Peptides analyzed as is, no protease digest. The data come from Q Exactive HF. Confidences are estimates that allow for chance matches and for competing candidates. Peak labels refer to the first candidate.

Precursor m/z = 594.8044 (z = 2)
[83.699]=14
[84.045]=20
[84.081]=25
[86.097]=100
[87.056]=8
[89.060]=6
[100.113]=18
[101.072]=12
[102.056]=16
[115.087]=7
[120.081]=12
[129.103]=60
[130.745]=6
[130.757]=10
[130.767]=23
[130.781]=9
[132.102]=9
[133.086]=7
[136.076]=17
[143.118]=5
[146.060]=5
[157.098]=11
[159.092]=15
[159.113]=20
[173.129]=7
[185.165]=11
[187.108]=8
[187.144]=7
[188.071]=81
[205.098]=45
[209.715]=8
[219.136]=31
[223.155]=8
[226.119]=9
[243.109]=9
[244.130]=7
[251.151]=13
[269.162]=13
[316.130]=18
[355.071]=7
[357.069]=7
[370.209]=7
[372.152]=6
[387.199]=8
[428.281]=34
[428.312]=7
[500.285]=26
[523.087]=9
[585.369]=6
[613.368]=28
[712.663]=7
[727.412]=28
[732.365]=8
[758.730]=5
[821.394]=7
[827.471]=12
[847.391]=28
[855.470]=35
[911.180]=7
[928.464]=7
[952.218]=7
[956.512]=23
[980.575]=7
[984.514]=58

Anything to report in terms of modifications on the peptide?
No reportable modification.

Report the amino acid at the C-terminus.
The residue is tryptophan (W).

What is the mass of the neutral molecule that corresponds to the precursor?
It comes to 1187.594 Da, via (m/z − 1.00728) × 2.

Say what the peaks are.
86.097 -> imm. L/I; 984.514 -> b8; 205.098 -> y1; 855.470 -> b7; 727.412 -> b6; 613.368 -> b5; 500.285 -> b4; 956.512 -> a8; 84.045 -> imm. E-H2O; 316.130 -> y2-H2O; 102.056 -> imm. E; 159.092 -> imm. W; 827.471 -> a7; 101.072 -> imm. Q; 387.199 -> b3; 87.056 -> imm. N; 585.369 -> a5; 372.152 -> internal NQE

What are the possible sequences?
* RTEILNQEW: firm

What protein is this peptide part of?
Histone-lysine N-methyltransferase EZH2 (EZH2, Q15910), residues 52 to 60.

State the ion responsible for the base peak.
m/z 86.097 = imm. L/I; the immonium ion of leucine or isoleucine.

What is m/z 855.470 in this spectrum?
m/z 855.470, ion b7, the first 7 residues (RTEILNQ), charge 1+.

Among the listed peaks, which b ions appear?
b3, b4, b5, b6, b7 and b8.